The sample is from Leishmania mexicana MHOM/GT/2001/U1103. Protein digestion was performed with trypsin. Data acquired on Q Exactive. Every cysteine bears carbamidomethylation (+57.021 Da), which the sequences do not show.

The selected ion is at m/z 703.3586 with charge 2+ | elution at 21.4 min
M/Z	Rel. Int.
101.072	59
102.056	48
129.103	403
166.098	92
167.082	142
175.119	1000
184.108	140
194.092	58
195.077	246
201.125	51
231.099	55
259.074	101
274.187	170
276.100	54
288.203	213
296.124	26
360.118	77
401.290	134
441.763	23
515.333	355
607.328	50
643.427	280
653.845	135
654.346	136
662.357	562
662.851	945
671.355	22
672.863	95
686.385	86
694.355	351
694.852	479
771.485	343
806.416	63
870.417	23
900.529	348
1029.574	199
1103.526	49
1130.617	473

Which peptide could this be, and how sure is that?
QM(ox)TEEQKNIIR
Probability: 99%

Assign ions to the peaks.
y1 175.119
y2 288.203
y3 401.290
y4 515.333
y5 643.427
y6 771.485
y7 900.529
y8 1029.574
y9 1130.617
b2 276.100
y7-H2O++ 441.763
b2-NH3 259.074
b3-NH3 360.118
a1 101.072
parent-H2O++ 694.355
parent-NH3++ 694.852
internal-TE 231.099
Imm-E 102.056